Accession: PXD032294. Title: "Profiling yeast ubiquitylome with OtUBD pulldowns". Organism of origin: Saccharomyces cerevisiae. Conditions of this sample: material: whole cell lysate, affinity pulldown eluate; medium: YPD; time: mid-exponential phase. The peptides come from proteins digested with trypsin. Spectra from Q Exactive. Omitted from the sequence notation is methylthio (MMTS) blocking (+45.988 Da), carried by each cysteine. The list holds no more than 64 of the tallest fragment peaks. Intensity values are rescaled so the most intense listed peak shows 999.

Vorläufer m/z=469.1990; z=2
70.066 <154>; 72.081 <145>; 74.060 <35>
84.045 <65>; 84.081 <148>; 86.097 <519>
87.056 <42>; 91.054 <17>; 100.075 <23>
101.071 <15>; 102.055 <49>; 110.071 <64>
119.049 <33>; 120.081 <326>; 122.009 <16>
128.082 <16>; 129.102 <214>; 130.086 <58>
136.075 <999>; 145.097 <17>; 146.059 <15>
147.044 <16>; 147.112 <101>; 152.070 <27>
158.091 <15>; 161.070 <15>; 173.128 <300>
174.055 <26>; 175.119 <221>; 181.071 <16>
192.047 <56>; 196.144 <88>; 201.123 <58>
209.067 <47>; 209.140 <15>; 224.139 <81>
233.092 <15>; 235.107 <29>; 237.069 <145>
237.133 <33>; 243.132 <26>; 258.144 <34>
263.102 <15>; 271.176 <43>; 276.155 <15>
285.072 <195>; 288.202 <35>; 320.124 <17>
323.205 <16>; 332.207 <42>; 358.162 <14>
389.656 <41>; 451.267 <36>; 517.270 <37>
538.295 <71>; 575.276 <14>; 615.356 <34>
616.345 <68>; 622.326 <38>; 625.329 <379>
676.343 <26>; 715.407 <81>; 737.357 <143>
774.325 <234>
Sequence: YCSSYLR
Match confidence: 0.99
Calculated monoisotopic mass: 936.3834 Da
Error: +0.1 ppm
Share of listed intensity explained: 46%
Cleavages seen: 6 of 6
Protein: General negative regulator of transcription subunit 4 (MOT2, P34909)
Taxon: Saccharomyces cerevisiae
Observed mass: 936.383 Da
Peak labels:
70.066 <154> (?); 72.081 <145> (?); 74.060 <35> (?)
84.045 <65> (?); 84.081 <148> (?); 86.097 <519> (L/I immonium)
87.056 <42> (?); 91.054 <17> (?); 100.075 <23> (?)
101.071 <15> (?); 102.055 <49> (?); 110.071 <64> (?)
119.049 <33> (?); 120.081 <326> (?); 122.009 <16> (?)
128.082 <16> (?); 129.102 <214> (?); 130.086 <58> (?)
136.075 <999> (Y immonium); 145.097 <17> (?); 146.059 <15> (?)
147.044 <16> (?); 147.112 <101> (?); 152.070 <27> (?)
158.091 <15> (y1-NH3); 161.070 <15> (?); 173.128 <300> (?)
174.055 <26> (?); 175.119 <221> (y1); 181.071 <16> (?)
192.047 <56> (?); 196.144 <88> (?); 201.123 <58> (?)
209.067 <47> (?); 209.140 <15> (?); 224.139 <81> (?)
233.092 <15> (?); 235.107 <29> (?); 237.069 <145> (?)
237.133 <33> (?); 243.132 <26> (?); 258.144 <34> (?)
263.102 <15> (?); 271.176 <43> (y2-NH3); 276.155 <15> (?)
285.072 <195> (a2); 288.202 <35> (y2); 320.124 <17> (?)
323.205 <16> (?); 332.207 <42> (?); 358.162 <14> (?)
389.656 <41> (?); 451.267 <36> (y3); 517.270 <37> (?)
538.295 <71> (y4); 575.276 <14> (?); 615.356 <34> (?)
616.345 <68> (?); 622.326 <38> (?); 625.329 <379> (y5)
676.343 <26> (?); 715.407 <81> (?); 737.357 <143> (?)
774.325 <234> (y6)